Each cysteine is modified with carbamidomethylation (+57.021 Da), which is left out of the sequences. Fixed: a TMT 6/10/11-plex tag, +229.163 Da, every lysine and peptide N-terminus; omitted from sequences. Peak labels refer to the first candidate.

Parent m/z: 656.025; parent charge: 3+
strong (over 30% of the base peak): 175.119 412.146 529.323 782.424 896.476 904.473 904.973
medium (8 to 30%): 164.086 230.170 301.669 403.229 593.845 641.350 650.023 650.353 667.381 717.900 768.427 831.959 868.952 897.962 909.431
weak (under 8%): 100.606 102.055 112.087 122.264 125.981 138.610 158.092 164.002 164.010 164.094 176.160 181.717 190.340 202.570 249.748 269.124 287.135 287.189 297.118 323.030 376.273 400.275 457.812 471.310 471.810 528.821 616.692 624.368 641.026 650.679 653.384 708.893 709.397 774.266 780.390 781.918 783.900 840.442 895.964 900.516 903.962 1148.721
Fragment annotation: 175.119 -> y(1) +R | 403.229 -> y(3) +VE | 780.390 -> y(6) +FTE | 909.431 -> y(7) +E | 783.900 -> y(11)²⁺ | 840.442 -> y(12)²⁺ +L | 287.189 -> b(1) +G | 400.275 -> b(2) +L | 471.310 -> b(3) +A | 471.810 -> b(5)²⁺ +NK | 529.323 -> b(6)²⁺ +D | 593.845 -> b(7)²⁺ +E | 667.381 -> b(8)²⁺ +F | 717.900 -> b(9)²⁺ +T | 782.424 -> b(10)²⁺ +E | 831.959 -> b(11)²⁺ +V | 896.476 -> b(12)²⁺ +E | 158.092 -> y(1)-NH3 | 287.135 -> y(2)-NH3 | 708.893 -> b(9)-H2O²⁺ | 650.023 -> parent-H2O³⁺ | 650.353 -> parent-NH3³⁺ | 102.055 -> Imm-E | 112.087 -> Imm-R-NH3 | 230.170 -> tag ion | 709.397 -> b(9)-H2O²⁺ isotope
Sequences that fit:
1. GLANKDEFTEVER (99%)
Elemental formula: C80[13C]8H142N20[15N]2O28
Theoretical neutral mass: 1965.0573 Da
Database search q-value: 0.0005

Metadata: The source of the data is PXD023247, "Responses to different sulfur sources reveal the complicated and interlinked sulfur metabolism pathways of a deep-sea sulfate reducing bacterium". The sample was prepared from Oceanidesulfovibrio marinus. Experimental condition: run type: fraction series; strain: CS1; material: cells. Peptides were generated by digestion with trypsin. Mass spectrometer Q Exactive Plus, fragmentation HCD.